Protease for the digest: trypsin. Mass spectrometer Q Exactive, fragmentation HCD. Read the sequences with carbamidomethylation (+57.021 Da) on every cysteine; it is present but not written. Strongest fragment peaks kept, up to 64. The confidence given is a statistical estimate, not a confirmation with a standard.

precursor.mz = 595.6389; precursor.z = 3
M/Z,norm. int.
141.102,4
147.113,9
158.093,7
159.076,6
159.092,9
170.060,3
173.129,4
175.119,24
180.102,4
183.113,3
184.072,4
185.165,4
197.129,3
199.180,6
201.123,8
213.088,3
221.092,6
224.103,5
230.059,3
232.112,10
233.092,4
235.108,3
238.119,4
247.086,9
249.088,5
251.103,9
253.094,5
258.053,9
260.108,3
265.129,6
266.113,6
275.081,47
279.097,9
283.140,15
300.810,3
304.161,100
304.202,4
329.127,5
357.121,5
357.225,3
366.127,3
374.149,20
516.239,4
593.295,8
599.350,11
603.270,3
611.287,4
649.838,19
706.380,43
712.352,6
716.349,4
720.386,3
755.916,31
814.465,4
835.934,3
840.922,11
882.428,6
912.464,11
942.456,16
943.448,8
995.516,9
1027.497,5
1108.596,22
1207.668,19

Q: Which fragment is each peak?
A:
y1 +R 175.119
y2 +E 304.161
y4 +PD 516.239
y5 +S 603.270
y6 +I 716.349
y8 +PE 942.456
y10^2 +SR 593.295
y11^2 +L 649.838
y12^2 +L 706.380
y13^2 +V 755.916
y14^2 +C 835.934
b2 +NC 275.081
b3 +V 374.149
y1-NH3 158.093
b2-NH3 258.053
b3-NH3 357.121
a2 247.086
internal-LS-CO 173.129
internal-LS-H2O 183.113
internal-LS 201.123
internal-PD 213.088
internal-CV-CO 232.112
internal-CV 260.108
internal-LSR 357.225

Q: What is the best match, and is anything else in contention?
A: NCVLLSRPEISPDER
Confidence: firm, 99%

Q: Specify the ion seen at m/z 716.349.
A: Assignment for m/z 716.349: y6, i.e. the last 6 residues (ISPDER), charge 1+.

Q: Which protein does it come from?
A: SEC24 homolog D, COPII coat complex component (ENSRNOG00000070921, A0A8I6AII2), residues 872 to 886 (shared; other genes: 2).

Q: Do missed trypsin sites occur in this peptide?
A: Missed sites: 0.

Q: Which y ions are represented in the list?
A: y1, y2, y4, y5, y6, y8, y10, y11, y12, y13 and y14.